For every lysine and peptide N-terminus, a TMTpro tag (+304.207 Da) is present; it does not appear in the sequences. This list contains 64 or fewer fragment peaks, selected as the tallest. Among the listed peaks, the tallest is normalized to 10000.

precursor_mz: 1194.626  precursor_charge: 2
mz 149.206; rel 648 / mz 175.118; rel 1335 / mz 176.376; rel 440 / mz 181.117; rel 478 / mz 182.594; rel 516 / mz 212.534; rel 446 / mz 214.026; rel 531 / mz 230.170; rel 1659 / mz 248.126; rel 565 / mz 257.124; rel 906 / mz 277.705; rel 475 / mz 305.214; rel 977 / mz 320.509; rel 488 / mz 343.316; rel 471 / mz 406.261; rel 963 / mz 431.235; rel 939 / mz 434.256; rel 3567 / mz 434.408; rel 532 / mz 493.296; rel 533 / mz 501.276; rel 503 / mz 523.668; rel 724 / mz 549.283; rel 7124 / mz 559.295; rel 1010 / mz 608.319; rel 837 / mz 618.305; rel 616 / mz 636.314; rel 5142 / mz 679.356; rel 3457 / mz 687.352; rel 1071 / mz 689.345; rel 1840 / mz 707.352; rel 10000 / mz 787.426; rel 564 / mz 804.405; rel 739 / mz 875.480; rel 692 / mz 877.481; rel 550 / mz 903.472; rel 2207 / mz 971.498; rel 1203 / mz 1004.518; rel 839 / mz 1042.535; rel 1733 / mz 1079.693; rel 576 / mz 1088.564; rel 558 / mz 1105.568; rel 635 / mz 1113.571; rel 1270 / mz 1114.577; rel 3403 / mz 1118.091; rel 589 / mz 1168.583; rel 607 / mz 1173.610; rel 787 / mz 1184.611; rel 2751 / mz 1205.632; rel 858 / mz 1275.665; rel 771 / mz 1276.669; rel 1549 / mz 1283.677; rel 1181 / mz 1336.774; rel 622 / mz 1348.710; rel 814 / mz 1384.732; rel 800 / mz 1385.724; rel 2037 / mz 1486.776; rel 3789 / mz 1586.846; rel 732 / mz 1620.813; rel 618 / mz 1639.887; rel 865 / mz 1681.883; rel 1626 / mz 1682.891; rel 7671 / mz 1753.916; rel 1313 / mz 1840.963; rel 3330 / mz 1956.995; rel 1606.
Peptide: EDSAPVTTVAAAGQVQQQQR (99%)
Mods: only the fixed ones
Chemical formula: C93[13C]7H167N29[15N]2O36
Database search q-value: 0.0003
Source protein: Protein phosphatase 1 regulatory subunit 14C (Ppp1r14c, Q8R4S0)
Position in protein: 45-64
Organism: Mus musculus
Precursor neutral mass: 2387.237 Da
Stretches of unproven order: G13-V15
Identified fragments:
mz 149.206; rel 648; id ? / mz 175.118; rel 1335; id y(1) / mz 176.376; rel 440; id ? / mz 181.117; rel 478; id ? / mz 182.594; rel 516; id ? / mz 212.534; rel 446; id ? / mz 214.026; rel 531; id ? / mz 230.170; rel 1659; id ? / mz 248.126; rel 565; id ? / mz 257.124; rel 906; id internal QQ / mz 277.705; rel 475; id ? / mz 305.214; rel 977; id cleaved tag / mz 320.509; rel 488; id ? / mz 343.316; rel 471; id ? / mz 406.261; rel 963; id a(1) / mz 431.235; rel 939; id y(3) / mz 434.256; rel 3567; id b(1) / mz 434.408; rel 532; id ? / mz 493.296; rel 533; id ? / mz 501.276; rel 503; id ? / mz 523.668; rel 724; id ? / mz 549.283; rel 7124; id b(2) / mz 559.295; rel 1010; id y(4) / mz 608.319; rel 837; id a(3) / mz 618.305; rel 616; id b(3)-18 / mz 636.314; rel 5142; id b(3) / mz 679.356; rel 3457; id a(4) / mz 687.352; rel 1071; id y(5) / mz 689.345; rel 1840; id b(4)-18 / mz 707.352; rel 10000; id b(4) / mz 787.426; rel 564; id ? / mz 804.405; rel 739; id b(5) / mz 875.480; rel 692; id a(6) / mz 877.481; rel 550; id ? / mz 903.472; rel 2207; id b(6) / mz 971.498; rel 1203; id y(8) / mz 1004.518; rel 839; id b(7) / mz 1042.535; rel 1733; id y(9) / mz 1079.693; rel 576; id ? / mz 1088.564; rel 558; id ? / mz 1105.568; rel 635; id b(8) / mz 1113.571; rel 1270; id y(10) / mz 1114.577; rel 3403; id ? / mz 1118.091; rel 589; id ? / mz 1168.583; rel 607; id ? / mz 1173.610; rel 787; id ? / mz 1184.611; rel 2751; id y(11) / mz 1205.632; rel 858; id ? / mz 1275.665; rel 771; id b(10) / mz 1276.669; rel 1549; id ? / mz 1283.677; rel 1181; id y(12) / mz 1336.774; rel 622; id ? / mz 1348.710; rel 814; id ? / mz 1384.732; rel 800; id y(13) / mz 1385.724; rel 2037; id ? / mz 1486.776; rel 3789; id ? / mz 1586.846; rel 732; id ? / mz 1620.813; rel 618; id ? / mz 1639.887; rel 865; id ? / mz 1681.883; rel 1626; id y(16) / mz 1682.891; rel 7671; id ? / mz 1753.916; rel 1313; id ? / mz 1840.963; rel 3330; id ? / mz 1956.995; rel 1606; id ?.

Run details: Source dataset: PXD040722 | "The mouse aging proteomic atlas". The biological material was derived from Mus musculus. Sample details: strain: C57BL/6J; genotype: wild type; mixed in run: ages 6, 15, 24 and 30 months. Proteins were digested with trypsin. The mass spectrometer was Orbitrap Fusion Lumos.